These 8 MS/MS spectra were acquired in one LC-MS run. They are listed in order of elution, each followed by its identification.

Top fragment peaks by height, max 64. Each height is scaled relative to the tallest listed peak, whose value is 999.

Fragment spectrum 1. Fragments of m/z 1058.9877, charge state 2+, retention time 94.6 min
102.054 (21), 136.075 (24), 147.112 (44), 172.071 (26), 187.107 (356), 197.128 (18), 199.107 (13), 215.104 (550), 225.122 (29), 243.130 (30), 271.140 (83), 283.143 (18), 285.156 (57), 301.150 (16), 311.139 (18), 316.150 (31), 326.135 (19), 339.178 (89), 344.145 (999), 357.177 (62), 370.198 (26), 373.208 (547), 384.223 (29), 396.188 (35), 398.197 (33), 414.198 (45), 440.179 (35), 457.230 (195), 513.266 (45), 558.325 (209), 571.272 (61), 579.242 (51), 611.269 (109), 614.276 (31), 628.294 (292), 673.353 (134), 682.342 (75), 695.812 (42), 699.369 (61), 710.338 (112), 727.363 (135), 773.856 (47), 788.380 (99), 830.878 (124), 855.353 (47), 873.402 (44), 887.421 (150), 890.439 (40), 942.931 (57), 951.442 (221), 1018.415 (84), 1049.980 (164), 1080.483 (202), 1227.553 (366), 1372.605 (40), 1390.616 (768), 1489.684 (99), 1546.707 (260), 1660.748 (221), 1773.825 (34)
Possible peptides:
* DVELNGVYFEYDDGKPEK (near certain, 99%)
Calculated monoisotopic mass: 2115.9637 Da | Bond coverage: 14 of 17
Identified fragments: {"immonium E": 102.054, "immonium Y": 136.075, "y1": 147.112, "internal NG": 172.071, "a2": 187.107, "b2": 215.104, "internal NGV": 271.140, "internal YF-CO": 283.143, "internal LNG": 285.156, "internal DGK": 301.150, "internal YF": 311.139, "a3": 316.150, "b3-H2O": 326.135, "b3": 344.145, "internal ELN": 357.177, "y3": 373.208, "internal LNGV": 384.223, "internal ELNG": 414.198, "internal YFE": 440.179, "b4": 457.230, "y5": 558.325, "b5": 571.272, "b6-NH3": 611.269, "y10++": 614.276, "b6": 628.294, "y6": 673.353, "y11++": 695.812, "a7": 699.369, "b7-NH3": 710.338, "b7": 727.363, "y13++": 773.856, "y7": 788.380, "y14++": 830.878, "b8-NH3": 873.402, "y15++": 887.421, "y16-H2O++": 942.931, "y8": 951.442, "precursor-H2O++": 1049.980, "y9": 1080.483, "y10": 1227.553, "y11-H2O": 1372.605, "y11": 1390.616, "y12": 1489.684, "y13": 1546.707, "y14": 1660.748, "y15": 1773.825}

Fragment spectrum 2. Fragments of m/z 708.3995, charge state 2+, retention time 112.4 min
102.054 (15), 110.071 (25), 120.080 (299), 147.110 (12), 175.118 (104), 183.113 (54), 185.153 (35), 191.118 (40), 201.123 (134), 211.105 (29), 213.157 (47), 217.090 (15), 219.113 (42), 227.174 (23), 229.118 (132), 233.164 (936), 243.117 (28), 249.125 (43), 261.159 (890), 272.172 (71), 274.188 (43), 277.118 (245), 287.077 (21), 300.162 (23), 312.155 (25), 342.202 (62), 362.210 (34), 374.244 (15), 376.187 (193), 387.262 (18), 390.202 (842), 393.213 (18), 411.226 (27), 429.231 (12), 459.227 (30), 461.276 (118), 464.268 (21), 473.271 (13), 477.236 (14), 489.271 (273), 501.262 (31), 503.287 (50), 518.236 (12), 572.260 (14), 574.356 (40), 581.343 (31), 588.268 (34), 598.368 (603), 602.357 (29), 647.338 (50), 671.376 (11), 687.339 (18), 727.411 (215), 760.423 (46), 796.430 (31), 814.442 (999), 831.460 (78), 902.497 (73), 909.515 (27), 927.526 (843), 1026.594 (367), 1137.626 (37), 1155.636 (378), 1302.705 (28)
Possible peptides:
* LFEVLSEPNLVR (near certain, 99%)
Calculated monoisotopic mass: 1414.7820 Da | Bond coverage: 9 of 11
Identified fragments: {"immonium E": 102.054, "immonium F": 120.080, "y1": 175.118, "internal LS-H2O": 183.113, "internal LS": 201.123, "internal EV": 229.118, "a2": 233.164, "internal FE-CO": 249.125, "b2": 261.159, "y2": 274.188, "internal FE": 277.118, "internal EVL": 342.202, "a3": 362.210, "internal FEV": 376.187, "b3": 390.202, "a4": 461.276, "y8++": 464.268, "b4": 489.271, "a5": 574.356, "y5-NH3": 581.343, "y5": 598.368, "b5": 602.357, "b6-H2O": 671.376, "y6": 727.411, "y7-H2O": 796.430, "y7": 814.442, "y8-H2O": 909.515, "y8": 927.526, "y9": 1026.594, "y10-H2O": 1137.626, "y10": 1155.636, "y11": 1302.705}

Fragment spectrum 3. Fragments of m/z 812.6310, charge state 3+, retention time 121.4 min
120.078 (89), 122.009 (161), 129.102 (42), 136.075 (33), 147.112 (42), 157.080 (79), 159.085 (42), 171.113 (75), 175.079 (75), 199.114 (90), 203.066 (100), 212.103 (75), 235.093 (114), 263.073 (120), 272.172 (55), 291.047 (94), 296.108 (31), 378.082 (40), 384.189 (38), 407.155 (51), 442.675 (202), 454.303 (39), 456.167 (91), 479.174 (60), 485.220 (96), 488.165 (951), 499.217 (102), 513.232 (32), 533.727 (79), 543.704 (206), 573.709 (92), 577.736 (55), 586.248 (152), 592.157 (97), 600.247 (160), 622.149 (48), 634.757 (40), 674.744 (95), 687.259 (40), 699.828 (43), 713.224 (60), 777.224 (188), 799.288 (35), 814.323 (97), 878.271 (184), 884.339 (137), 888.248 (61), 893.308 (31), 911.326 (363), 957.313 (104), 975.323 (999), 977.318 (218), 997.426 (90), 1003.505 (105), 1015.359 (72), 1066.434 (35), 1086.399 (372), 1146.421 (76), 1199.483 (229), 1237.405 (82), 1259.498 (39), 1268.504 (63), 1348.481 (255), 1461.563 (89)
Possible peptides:
* SDPNVC(mmts)HSEAIC(mmts)LPTGQC(mmts)M(ox)C(mmts)K (near certain, 99%)
Calculated monoisotopic mass: 2434.8709 Da | Bond coverage: 12 of 20
Identified fragments: {"y1-H2O": 129.102, "y1": 147.112, "b2": 203.066, "internal PN": 212.103, "y2": 296.108, "internal PTGQ": 384.189, "y8-CH4SO++": 456.167, "y8++": 488.165, "b5": 513.232, "b10++": 543.704, "b11++": 600.247, "b12++": 674.744, "y6-CH4SO": 713.224, "y6": 777.224, "b7": 799.288, "y7": 878.271, "y8-CH4SO": 911.326, "y8-H2O": 957.313, "y8": 975.323, "b9": 1015.359, "b10": 1086.399, "b11": 1199.483, "y10": 1237.405, "b12": 1348.481, "b13": 1461.563}

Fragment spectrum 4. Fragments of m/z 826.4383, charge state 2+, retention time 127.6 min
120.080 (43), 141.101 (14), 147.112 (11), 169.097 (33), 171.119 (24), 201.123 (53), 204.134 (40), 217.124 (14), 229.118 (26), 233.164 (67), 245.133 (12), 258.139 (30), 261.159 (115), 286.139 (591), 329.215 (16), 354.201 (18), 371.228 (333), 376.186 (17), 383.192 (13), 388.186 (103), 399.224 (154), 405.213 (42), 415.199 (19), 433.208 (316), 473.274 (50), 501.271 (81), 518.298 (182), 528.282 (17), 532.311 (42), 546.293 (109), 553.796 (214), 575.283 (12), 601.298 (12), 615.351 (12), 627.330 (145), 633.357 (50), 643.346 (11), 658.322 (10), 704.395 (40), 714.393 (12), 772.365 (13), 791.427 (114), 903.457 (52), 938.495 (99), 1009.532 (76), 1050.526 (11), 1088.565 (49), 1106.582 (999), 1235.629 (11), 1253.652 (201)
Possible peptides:
* LGDIFPAFSATTNLGK (near certain, 99%)
Calculated monoisotopic mass: 1650.8617 Da | Bond coverage: 11 of 15
Identified fragments: {"immonium F": 120.080, "internal PA-CO": 141.101, "y1": 147.112, "internal PA": 169.097, "internal DI-CO": 201.123, "y2": 204.134, "internal DI": 229.118, "internal IF-CO": 233.164, "internal IF": 261.159, "b3": 286.139, "a4": 371.228, "internal DIF": 376.186, "internal ATTN": 388.186, "b4": 399.224, "internal GDIF": 433.208, "a5": 518.298, "b5-H2O": 528.282, "y5": 532.311, "b5": 546.293, "y11++": 553.796, "internal PAFSAT": 575.283, "y6-H2O": 615.351, "y12++": 627.330, "y6": 633.357, "b6": 643.346, "y7": 704.395, "y8": 791.427, "y9": 938.495, "y10": 1009.532, "y11-H2O": 1088.565, "y11": 1106.582, "y12": 1253.652}

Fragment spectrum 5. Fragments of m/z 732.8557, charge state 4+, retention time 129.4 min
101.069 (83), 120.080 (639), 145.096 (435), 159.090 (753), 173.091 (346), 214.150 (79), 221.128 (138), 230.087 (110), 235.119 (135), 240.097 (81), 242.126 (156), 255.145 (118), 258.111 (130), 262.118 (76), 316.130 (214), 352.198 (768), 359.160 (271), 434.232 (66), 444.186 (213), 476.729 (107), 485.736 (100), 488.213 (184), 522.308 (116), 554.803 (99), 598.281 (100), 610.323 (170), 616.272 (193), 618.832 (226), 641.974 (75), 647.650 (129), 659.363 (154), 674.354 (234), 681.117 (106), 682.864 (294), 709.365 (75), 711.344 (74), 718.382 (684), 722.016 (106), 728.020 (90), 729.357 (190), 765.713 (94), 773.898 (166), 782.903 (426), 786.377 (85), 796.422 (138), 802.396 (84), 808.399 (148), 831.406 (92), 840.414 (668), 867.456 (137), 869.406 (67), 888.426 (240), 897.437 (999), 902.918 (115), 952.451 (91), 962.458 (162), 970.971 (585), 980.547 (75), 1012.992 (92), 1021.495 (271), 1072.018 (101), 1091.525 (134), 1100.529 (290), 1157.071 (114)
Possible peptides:
* TAWEQLGTTFNDEAQQQLAHHGLPHV (near certain, 99%)
Calculated monoisotopic mass: 2927.3951 Da | Bond coverage: 21 of 25
Identified fragments: {"immonium Q": 101.069, "immonium F": 120.080, "a2": 145.096, "immonium W": 159.090, "b2": 173.091, "internal PH": 235.119, "internal EQ-H2O": 240.097, "y2": 255.145, "internal EQ": 258.111, "internal FN": 262.118, "internal WE": 316.130, "y3": 352.198, "y8++": 434.232, "internal WEQ": 444.186, "b4": 488.213, "y5": 522.308, "y10++": 554.803, "y11-NH3++": 610.323, "b5": 616.272, "y11++": 618.832, "y17+++": 647.650, "y6": 659.363, "y12-NH3++": 674.354, "y12++": 682.864, "b6-H2O": 711.344, "y13++": 718.382, "b6": 729.357, "y14-H2O++": 773.898, "y14++": 782.903, "b7": 786.377, "y7": 796.422, "y15-H2O++": 831.406, "y15++": 840.414, "y8": 867.456, "y16-H2O++": 888.426, "y16++": 897.437, "y17-NH3++": 962.458, "y17++": 970.971, "y9": 980.547, "y18++": 1021.495, "y19++": 1072.018, "y20-H2O++": 1091.525, "y20++": 1100.529, "y21++": 1157.071}

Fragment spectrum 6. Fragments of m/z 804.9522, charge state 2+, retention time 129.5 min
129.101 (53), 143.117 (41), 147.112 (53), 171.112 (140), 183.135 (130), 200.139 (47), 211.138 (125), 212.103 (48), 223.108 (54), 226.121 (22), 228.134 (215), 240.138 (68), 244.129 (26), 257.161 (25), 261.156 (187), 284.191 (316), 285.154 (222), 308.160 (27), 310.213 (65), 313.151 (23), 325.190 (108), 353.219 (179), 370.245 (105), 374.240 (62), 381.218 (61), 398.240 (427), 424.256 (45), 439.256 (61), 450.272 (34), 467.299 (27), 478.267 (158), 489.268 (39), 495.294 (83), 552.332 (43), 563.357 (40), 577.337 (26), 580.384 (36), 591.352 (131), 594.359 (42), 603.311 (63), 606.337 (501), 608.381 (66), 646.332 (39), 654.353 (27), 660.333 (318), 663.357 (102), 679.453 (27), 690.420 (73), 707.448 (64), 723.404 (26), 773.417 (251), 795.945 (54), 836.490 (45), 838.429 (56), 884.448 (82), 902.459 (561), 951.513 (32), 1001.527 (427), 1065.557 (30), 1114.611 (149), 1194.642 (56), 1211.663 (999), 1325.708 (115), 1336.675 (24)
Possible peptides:
* LGLNPLVELGNDINK (near certain, 99%)
Calculated monoisotopic mass: 1607.8883 Da | Bond coverage: 13 of 14
Identified fragments: {"y1-H2O": 129.101, "a2": 143.117, "y1": 147.112, "b2": 171.112, "internal LN-CO": 200.139, "internal NP": 212.103, "internal LN": 228.134, "y2-NH3": 244.129, "y2": 261.156, "internal GLN": 285.154, "internal PLV": 310.213, "internal LNP": 325.190, "a4": 370.245, "y3": 374.240, "b4": 398.240, "internal NPLV": 424.256, "internal PLVE": 439.256, "a5": 467.299, "b5-NH3": 478.267, "y4": 489.268, "b5": 495.294, "a6": 580.384, "b6-NH3": 591.352, "y5": 603.311, "y11++": 606.337, "b6": 608.381, "y12-H2O++": 654.353, "y6": 660.333, "y12++": 663.357, "a7": 679.453, "b7-NH3": 690.420, "b7": 707.448, "y7": 773.417, "precursor-H2O++": 795.945, "b8": 836.490, "y8-H2O": 884.448, "y8": 902.459, "y9": 1001.527, "y10": 1114.611, "y11-NH3": 1194.642, "y11": 1211.663, "y12": 1325.708}

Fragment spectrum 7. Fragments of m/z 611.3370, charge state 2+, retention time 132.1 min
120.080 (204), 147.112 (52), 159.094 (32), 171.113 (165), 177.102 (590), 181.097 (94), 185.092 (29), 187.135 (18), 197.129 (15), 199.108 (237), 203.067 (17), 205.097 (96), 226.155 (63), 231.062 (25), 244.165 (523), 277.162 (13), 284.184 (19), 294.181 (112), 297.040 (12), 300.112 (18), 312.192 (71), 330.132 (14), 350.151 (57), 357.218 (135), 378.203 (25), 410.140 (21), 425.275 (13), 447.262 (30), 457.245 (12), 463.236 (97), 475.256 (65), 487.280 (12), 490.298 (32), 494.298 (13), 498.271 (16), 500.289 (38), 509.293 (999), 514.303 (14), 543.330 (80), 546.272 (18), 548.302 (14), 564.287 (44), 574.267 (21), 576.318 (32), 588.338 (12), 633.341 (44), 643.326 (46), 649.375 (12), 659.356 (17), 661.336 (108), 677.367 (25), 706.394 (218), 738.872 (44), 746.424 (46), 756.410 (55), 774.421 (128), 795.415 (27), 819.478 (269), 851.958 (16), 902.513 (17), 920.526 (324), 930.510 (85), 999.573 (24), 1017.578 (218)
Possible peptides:
* GFPTIYWLPK (near certain, 99%)
Calculated monoisotopic mass: 1220.6594 Da | Bond coverage: 7 of 9
Identified fragments: {"immonium F": 120.080, "y1": 147.112, "immonium W": 159.094, "internal PT-CO": 171.113, "a2": 177.102, "internal PT-H2O": 181.097, "internal PT": 199.108, "b2": 205.097, "y2-H2O": 226.155, "y2": 244.165, "internal PTI-H2O": 294.181, "internal PTI": 312.192, "internal YW": 350.151, "internal TIY": 378.203, "internal IYW": 463.236, "internal PTIY": 475.256, "b5-H2O": 498.271, "y8-H2O++": 500.289, "y8++": 509.293, "y4": 543.330, "internal IYWL": 576.318, "b6-H2O": 661.336, "y5": 706.394, "internal PTIYWL": 774.421, "y6": 819.478, "y7-H2O": 902.513, "y7": 920.526, "y8-H2O": 999.573, "y8": 1017.578}

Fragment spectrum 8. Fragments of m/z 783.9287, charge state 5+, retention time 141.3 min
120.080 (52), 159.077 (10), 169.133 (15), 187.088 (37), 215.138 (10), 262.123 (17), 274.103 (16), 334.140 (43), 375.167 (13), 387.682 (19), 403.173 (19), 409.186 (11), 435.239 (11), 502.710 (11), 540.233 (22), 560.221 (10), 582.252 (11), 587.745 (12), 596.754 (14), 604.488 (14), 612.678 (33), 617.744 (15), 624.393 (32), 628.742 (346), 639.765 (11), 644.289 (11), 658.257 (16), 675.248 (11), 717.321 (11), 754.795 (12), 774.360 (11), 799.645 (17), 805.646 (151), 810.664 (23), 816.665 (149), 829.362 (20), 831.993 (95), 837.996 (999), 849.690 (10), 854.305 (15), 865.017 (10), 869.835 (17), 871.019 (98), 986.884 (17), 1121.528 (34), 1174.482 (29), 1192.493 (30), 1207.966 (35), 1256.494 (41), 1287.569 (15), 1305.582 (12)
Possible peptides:
* ADSFFNFFDTIVPPTEDHKNEDDDDDDSHDLM(ox)R (very likely, 90%)
Calculated monoisotopic mass: 3914.6126 Da | Bond coverage: 12 of 32
Identified fragments: {"immonium F": 120.080, "a2": 159.077, "internal TI": 215.138, "b3": 274.103, "y6++": 387.682, "internal FFN": 409.186, "y3": 435.239, "y8++": 502.710, "internal PPTED": 540.233, "y9++": 560.221, "y16+++": 658.257, "y11++": 675.248, "y6": 774.360, "y20+++": 805.646, "y21+++": 837.996, "y14++": 854.305, "y22+++": 871.019, "y16++": 986.884, "b10-H2O": 1174.482, "b10": 1192.493, "y20++": 1207.966, "y21++": 1256.494, "b11-H2O": 1287.569, "b11": 1305.582}

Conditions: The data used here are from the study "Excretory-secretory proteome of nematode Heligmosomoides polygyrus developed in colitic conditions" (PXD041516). Biological source: Heligmosomoides polygyrus bakeri. The peptides come from proteins digested with trypsin. Instrument = LTQ Orbitrap Elite.